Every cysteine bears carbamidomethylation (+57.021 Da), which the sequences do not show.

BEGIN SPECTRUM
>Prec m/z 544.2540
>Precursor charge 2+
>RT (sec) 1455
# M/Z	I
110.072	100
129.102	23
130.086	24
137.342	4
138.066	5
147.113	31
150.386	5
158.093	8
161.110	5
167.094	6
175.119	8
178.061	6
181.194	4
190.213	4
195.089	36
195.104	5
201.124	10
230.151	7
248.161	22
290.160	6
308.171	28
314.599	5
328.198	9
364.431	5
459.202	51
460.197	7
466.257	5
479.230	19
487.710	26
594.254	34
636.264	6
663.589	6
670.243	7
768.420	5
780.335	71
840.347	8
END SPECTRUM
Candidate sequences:
1. LGHWDCATK | very high
Mods: only the fixed ones
Calculated mass: 1086.4917 Da
Intensity explained: 80%
Backbone bonds with an ion: 7 of 8
Identified fragments:
110.072: immonium H
780.335: y_6
459.202: y_7^2
195.089: internal GH
594.254: y_5
147.113: y_1
308.171: b_3
487.710: y_8^2
130.086: y_1-NH3
129.102: y_1-H2O
248.161: y_2
479.230: y_4
840.347: b_7
230.151: y_2-H2O
290.160: b_3-H2O
167.094: internal GH-CO

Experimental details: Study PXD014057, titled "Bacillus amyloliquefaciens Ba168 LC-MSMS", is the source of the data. Origin (species): Bacillus amyloliquefaciens. The sample was digested using trypsin. The spectra were recorded on Q Exactive.